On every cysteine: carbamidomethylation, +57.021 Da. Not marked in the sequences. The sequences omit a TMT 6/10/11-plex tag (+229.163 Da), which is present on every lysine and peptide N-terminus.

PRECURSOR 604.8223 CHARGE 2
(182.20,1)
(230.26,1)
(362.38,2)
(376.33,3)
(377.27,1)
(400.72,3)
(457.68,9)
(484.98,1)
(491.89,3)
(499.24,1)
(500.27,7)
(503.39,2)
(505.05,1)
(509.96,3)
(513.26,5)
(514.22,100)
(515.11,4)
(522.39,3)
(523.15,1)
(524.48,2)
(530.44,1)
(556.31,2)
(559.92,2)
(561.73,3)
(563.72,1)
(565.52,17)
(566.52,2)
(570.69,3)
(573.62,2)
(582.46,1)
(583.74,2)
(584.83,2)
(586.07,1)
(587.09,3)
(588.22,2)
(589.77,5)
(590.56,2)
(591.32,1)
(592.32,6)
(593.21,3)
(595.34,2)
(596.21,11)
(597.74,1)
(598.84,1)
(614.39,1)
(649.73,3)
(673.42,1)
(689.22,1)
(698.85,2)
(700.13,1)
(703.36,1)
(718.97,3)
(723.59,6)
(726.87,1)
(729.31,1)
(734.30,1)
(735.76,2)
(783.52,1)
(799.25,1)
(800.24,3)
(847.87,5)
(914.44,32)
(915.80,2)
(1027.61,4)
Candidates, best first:
1. GLVDDANIY [highly likely, 85%]
2. none of these [less likely, 15%]
Formula: C51[13C]4H86N11[15N]O18; Precursor error: +1.1 ppm; Matched intensity: 13%; Cleavages seen: 3 of 8; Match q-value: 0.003; Source protein: Pyruvate:ferredoxin oxidoreductase (PAPYR_12211, A0ABQ8U3W5); Protein's organism: Paratrimastix pyriformis; Neutral mass: 1207.630 Da; Order not fixed by the main ion series: G1-A6
Peak labels: 800.24 [b6], 914.44 [b7], 1027.61 [b8]

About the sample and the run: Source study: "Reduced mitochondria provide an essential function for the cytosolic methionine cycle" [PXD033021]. The sample was obtained from Paratrimastix pyriformis. The sample: material: cells; tmt channels: differential centrifugation subcellular fractions (LOPIT). enzyme=trypsin. Measured on Orbitrap Fusion (CID). Fragment masses are of low resolution, good to about 0.5 m/z.